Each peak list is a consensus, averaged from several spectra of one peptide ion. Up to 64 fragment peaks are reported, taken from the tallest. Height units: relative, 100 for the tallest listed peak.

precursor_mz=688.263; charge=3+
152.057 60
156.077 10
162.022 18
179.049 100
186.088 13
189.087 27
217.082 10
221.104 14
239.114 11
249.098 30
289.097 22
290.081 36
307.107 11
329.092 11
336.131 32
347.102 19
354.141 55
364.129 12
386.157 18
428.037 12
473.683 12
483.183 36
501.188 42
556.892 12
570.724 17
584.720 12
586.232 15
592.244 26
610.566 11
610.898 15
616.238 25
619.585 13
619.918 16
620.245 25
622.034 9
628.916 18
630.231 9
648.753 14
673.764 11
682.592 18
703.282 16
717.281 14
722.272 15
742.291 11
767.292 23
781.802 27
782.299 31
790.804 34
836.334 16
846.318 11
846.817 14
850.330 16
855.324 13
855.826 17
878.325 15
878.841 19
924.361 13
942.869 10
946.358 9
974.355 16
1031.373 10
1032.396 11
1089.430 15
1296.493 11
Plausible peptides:
  SEHEHC[Carbamidomethyl]GHGHQHEHGQC[Carbamidomethyl], almost certain
Molecular formula: C80H111N33O29S2
Theoretical neutral mass: 2061.7667 Da
Explained intensity: 68%
From protein: Transcriptional regulator YqjI (yqjI, P64588)
Protein's organism: Escherichia coli
Residues the ladder does not order: S1-E2, C6-H8
Fragment ions: {"y1": 179.049, "b3": 354.141, "y4": 501.188, "b4": 483.183, "y2-NH3": 290.081, "y13 2+": 790.804, "b3-H2O": 336.131, "b13 2+ iso1": 782.299, "b13 2+": 781.802, "a2": 189.087, "a5": 592.244, "b5": 620.245, "y15 3+": 616.238, "y6": 767.292, "y2-H2O": 289.097, "b15 2+": 878.841, "y3-NH3": 347.102, "precursor-NH3 3+": 682.592, "y14 2+ iso1": 855.826, "b8": 974.355, "b14 2+": 850.330, "y7-NH3": 878.325, "y9": 1089.430, "y12 2+": 722.272, "y14-NH3 2+": 846.817, "b12 2+": 717.281, "b11 2+": 648.753, "GQ internal": 186.088, "y14 2+": 855.324, "y3": 364.129, "b10 2+": 584.720, "y2": 307.107, "b11": 1296.493, "y14-H2O 2+": 846.318, "b9": 1031.373, "b2": 217.082, "b16 2+": 942.869, "y5": 630.231, "a8": 946.358}

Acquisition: The sample material stems from Escherichia coli. Spectra were acquired by HCD fragmentation.